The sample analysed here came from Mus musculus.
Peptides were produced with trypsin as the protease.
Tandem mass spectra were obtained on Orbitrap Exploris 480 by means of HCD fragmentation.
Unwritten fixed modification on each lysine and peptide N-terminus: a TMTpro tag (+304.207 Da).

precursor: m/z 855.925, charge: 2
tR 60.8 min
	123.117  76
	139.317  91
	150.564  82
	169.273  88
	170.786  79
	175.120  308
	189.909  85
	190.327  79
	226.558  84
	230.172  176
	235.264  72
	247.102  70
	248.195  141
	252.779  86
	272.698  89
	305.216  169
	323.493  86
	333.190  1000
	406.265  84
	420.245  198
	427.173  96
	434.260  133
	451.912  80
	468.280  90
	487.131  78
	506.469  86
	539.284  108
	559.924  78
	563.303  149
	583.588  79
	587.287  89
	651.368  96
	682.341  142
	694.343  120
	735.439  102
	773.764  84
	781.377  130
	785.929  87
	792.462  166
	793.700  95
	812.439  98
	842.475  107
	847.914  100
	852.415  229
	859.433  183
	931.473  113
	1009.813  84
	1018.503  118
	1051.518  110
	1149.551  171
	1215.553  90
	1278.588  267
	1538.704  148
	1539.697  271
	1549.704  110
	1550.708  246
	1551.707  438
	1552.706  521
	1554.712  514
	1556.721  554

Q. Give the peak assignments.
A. 175.120 y1; 305.216 cleaved tag; 333.190 y3; 406.265 a1; 434.260 b1; 563.303 b2; 694.343 b3; 781.377 b4; 852.415 b5; 859.433 y8

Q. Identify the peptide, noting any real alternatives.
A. EEMSAPTVNDGTR [99%]

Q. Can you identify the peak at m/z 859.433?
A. The annotation at m/z 859.433 is y8, which stands for the last 8 residues (PTVNDGTR), charge 1+.

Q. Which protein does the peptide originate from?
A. Ubiquitin carboxyl-terminal hydrolase 11 (Usp11, Q99K46), residues 624 to 636.

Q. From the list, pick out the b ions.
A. b1, b2, b3, b4 and b5.

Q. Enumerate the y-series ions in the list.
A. y1, y3 and y8.